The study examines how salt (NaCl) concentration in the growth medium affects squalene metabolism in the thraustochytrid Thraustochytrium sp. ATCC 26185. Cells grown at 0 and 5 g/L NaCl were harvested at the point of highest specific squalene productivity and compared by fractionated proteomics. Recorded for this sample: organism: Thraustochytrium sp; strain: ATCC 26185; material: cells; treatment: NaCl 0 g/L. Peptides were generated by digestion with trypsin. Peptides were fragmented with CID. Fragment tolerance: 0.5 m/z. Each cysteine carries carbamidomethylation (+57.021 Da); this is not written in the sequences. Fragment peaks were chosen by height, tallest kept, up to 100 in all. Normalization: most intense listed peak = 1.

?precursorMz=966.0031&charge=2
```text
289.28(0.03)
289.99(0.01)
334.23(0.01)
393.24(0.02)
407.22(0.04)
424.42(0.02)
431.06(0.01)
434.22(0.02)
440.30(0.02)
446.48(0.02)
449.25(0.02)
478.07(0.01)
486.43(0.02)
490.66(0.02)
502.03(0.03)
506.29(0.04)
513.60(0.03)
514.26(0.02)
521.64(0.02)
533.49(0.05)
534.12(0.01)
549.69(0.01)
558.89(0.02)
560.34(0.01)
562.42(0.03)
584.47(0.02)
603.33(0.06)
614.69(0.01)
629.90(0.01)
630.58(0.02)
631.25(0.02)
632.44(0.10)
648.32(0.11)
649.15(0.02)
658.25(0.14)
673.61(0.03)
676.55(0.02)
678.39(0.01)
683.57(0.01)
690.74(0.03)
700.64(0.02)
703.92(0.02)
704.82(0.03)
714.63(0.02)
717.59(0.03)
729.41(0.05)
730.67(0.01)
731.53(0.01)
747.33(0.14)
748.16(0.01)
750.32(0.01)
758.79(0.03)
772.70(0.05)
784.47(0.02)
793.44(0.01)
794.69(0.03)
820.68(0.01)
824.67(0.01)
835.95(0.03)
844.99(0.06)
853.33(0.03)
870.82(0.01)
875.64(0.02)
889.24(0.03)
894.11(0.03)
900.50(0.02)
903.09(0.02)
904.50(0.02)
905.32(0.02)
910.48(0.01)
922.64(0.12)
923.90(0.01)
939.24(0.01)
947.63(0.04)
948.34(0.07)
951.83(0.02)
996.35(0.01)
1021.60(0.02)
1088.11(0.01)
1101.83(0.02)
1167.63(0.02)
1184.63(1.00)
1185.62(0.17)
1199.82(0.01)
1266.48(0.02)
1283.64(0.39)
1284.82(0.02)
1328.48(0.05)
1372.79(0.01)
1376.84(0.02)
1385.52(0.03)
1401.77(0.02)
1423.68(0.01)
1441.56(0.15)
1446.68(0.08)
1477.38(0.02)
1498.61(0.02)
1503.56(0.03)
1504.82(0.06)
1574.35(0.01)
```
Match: AAVDAGYVPNELQIGQTGK, confident
Formula: C84H135N23O29 | Monoisotopic mass: 1929.9796 Da | Precursor mass error: +6.2 ppm | Explained intensity: 51% | Cleavages seen: 5 of 18 | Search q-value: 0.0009 | Precursor neutral mass: 1929.992 Da | Stretches of unproven order: A1-G6, P9-Q13, G15-K19
What each peak is: 603.33 [y6], 1184.63 [y11], 1283.64 [y12], 1446.68 [y13], 648.32 [b7], 747.33 [b8], 1328.48 [b13], 1441.56 [b14], 1167.63 [y11-NH3], 631.25 [b7-NH3], 729.41 [b8-H2O], 649.15 [b7 iso1], 748.16 [b8 iso1], 1185.62 [y11 iso1], 1284.82 [y12 iso1]